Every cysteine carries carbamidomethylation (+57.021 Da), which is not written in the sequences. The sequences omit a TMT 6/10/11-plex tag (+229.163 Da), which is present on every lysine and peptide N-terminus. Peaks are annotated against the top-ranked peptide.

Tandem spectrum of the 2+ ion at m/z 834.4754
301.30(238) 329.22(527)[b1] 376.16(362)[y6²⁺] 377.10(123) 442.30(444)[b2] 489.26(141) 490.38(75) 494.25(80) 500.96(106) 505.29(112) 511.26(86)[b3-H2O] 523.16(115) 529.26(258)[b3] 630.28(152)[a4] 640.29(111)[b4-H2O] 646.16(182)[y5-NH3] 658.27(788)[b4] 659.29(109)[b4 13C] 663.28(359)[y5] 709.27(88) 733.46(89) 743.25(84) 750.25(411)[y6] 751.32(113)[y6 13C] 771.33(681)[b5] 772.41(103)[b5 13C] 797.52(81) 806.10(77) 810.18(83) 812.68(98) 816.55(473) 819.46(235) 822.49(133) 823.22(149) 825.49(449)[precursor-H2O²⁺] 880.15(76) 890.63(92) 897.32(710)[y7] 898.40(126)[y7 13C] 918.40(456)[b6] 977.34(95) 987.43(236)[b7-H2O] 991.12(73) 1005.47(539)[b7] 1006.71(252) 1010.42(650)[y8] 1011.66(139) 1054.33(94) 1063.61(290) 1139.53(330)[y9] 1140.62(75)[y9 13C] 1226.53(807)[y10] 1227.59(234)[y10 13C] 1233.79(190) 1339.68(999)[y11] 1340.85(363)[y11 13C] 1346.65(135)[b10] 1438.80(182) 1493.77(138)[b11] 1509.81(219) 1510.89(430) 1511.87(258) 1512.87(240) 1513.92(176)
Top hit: VLSEIFSPMLFR [0.99]
PTMs: only the fixed ones
Precursor mass error: +2.6 ppm
Observed mass: 1666.936 Da
Residues whose order the peaks leave open: P8-L10

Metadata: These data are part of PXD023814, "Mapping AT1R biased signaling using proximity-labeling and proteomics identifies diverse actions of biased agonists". Sampled organism(s): Homo sapiens. Recorded for this sample: material: cells (streptavidin-enriched proximity-labeled proteins); genotype: doxycycline-inducible AT1R-APEX overexpression; extract: biotin-streptavidin enrichment; method: TMT multiplexed labeling, Orbitrap. Proteins were subjected to digestion with trypsin. The method of fragmentation was CID. Fragment masses are of low resolution, good to about 0.5 m/z.